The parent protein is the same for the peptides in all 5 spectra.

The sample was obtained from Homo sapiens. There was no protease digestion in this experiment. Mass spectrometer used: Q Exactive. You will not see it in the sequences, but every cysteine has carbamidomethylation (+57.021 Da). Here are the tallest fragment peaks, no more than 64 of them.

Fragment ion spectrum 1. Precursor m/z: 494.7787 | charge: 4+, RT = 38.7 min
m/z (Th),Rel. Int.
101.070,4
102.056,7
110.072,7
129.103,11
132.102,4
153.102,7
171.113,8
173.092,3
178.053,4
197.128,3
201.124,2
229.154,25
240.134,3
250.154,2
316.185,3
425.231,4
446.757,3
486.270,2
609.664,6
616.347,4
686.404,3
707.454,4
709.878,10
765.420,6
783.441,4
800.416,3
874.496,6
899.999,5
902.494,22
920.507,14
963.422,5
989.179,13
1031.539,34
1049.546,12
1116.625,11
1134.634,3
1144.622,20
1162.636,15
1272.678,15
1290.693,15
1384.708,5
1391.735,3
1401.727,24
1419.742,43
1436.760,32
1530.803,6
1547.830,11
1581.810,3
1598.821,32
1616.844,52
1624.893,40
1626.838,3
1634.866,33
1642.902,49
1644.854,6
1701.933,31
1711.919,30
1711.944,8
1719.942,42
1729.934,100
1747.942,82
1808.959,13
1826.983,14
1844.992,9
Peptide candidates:
1. EGARQKLHELQEKLSPL (prob. 0.99)
Peak identities: imm Q 101.070 | a1 102.056 | imm H 110.072 | y1 132.102 | internal LS 201.124 | y2 229.154 | y3 316.185 | y16(3+) 616.347 | y6 686.404 | b13-18(2+) 765.420 | b7 783.441 | b8-18 902.494 | b8 920.507 | b9-18 1031.539 | b9 1049.546 | a10 1134.634 | b10-18 1144.622 | b10 1162.636 | b11-18 1272.678 | b11 1290.693 | a12 1391.735 | b12-18 1401.727 | b12 1419.742 | b13-17 1530.803 | b13 1547.830 | b14-18 1642.902 | a15 1719.942 | b15-18 1729.934 | b15 1747.942 | b16-18 1826.983 | b16 1844.992

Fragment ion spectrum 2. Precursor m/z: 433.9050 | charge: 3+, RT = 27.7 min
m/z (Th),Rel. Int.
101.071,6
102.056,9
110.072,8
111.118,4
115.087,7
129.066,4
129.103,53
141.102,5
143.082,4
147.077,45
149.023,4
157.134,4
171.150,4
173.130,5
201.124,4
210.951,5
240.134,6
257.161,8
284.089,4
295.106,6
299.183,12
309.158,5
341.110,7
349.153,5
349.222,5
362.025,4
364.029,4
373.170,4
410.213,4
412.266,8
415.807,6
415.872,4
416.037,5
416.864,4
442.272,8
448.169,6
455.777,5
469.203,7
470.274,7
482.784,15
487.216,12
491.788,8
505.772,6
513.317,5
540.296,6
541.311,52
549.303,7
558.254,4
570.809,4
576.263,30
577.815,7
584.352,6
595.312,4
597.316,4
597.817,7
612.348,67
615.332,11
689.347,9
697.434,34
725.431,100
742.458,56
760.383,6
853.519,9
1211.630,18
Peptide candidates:
1. AARLEALKENGGA (prob. 0.99)
Peak identities: imm E 102.056 | a2 115.087 | y2-18 129.066 | b2 143.082 | y2 147.077 | b3 299.183 | b4 412.266 | internal ARLE 470.274 | b9-18(2+) 482.784 | b9(2+) 491.788 | a5 513.317 | b10-17(2+) 540.296 | b5 541.311 | y6-17 558.254 | y11-17(2+) 570.809 | a6 584.352 | b12-17(2+) 597.316 | b6 612.348 | a7 697.434 | b7 725.431 | b8 853.519 | y12-17 1211.630

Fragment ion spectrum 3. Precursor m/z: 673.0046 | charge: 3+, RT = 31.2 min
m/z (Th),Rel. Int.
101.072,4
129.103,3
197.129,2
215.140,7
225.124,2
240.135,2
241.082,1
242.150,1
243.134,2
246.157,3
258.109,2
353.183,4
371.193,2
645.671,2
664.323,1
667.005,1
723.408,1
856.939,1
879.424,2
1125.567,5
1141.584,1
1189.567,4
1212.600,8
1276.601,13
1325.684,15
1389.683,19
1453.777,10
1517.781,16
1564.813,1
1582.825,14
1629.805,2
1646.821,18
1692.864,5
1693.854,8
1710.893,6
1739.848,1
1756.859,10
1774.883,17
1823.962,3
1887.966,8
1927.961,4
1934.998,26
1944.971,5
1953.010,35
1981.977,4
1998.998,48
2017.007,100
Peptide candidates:
1. ELQEKLSPLGEEM(+15.99)RDRA (prob. 0.99)
Peak identities: imm Q 101.072 | a2 215.140 | b2-18 225.124 | b2 243.134 | y2 246.157 | b3-18 353.183 | b3 371.193 | y5 664.323 | precursor-18(3+) 667.005 | b6-18 723.408 | y15-17(2+) 879.424 | y10-64 1125.567 | y10 1189.567 | y11-64 1212.600 | y11 1276.601 | y12-64 1325.684 | y12 1389.683 | y13-64 1453.777 | y13 1517.781 | y14-64 1582.825 | y14-17 1629.805 | y14 1646.821 | y15-64 1710.893 | y15-18 1756.859 | y15 1774.883 | y16-64 1823.962 | y16 1887.966 | b16 1927.961 | precursor 2017.007

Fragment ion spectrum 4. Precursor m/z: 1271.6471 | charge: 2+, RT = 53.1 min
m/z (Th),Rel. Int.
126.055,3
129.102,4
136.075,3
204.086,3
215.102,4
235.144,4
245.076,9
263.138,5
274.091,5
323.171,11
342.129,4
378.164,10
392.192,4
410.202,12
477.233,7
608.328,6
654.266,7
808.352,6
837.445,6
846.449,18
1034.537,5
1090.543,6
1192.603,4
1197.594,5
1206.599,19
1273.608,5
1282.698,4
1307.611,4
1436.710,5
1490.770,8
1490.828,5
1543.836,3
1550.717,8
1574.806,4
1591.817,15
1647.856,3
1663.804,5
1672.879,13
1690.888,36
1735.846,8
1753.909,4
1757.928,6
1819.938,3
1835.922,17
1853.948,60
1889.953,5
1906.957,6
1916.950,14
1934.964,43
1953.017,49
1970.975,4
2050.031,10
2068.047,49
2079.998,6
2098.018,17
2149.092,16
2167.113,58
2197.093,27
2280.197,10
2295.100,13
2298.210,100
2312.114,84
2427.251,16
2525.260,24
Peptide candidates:
1. DEPPQSPWDRVKDLATVYVDVL (prob. 0.99)
Peak identities: imm Y 136.075 | internal VD 215.102 | internal VY-28 235.144 | b2 245.076 | internal VY 263.138 | internal PPQ 323.171 | b3 342.129 | internal YVD 378.164 | internal PPQS 410.202 | internal VYVD 477.233 | y5 608.328 | b6 654.266 | b19-17(2+) 1090.543 | b13 1550.717 | b14 1663.804 | a17 1906.957 | b17-18 1916.950 | b17 1934.964 | b18-18 2079.998 | b18 2098.018 | b19 2197.093 | y20-18 2280.197 | b20-17 2295.100 | y20 2298.210 | b20 2312.114 | y21 2427.251

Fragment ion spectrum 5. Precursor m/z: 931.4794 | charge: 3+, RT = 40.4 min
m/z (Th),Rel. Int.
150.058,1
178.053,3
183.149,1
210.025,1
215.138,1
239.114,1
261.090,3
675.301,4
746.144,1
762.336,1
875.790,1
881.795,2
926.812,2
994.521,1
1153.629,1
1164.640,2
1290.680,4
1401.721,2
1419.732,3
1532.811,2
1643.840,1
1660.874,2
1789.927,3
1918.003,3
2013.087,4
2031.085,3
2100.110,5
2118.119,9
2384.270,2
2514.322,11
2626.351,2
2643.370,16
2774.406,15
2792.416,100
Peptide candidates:
1. ELQEGARQKLHELQEKLSPLGEEM (prob. 0.99)
Peak identities: y1 150.058 | a2 215.138 | y2-18 261.090 | y6 675.301 | y7 762.336 | b10 1153.629 | b20(2+) 1164.640 | b11 1290.680 | b12-18 1401.721 | b12 1419.732 | b13 1532.811 | b14-17 1643.840 | b14 1660.874 | b15 1789.927 | b16 1918.003 | b17-18 2013.087 | b17 2031.085 | b18-18 2100.110 | b18 2118.119 | b22 2514.322 | b23-17 2626.351 | b23 2643.370 | precursor 2792.416

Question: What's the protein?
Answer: Apolipoprotein A-I (APOA1, P02647).

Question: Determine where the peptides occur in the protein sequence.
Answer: DEPPQSPWDRVKDLATVYVDVL (25-46), ELQEGARQKLHELQEKLSPLGEEM (149-172), EGARQKLHELQEKLSPL (152-168), ELQEKLSPLGEEMRDRA (160-176), AARLEALKENGGA (199-211).

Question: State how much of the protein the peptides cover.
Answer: 63 out of 267 residues (24%).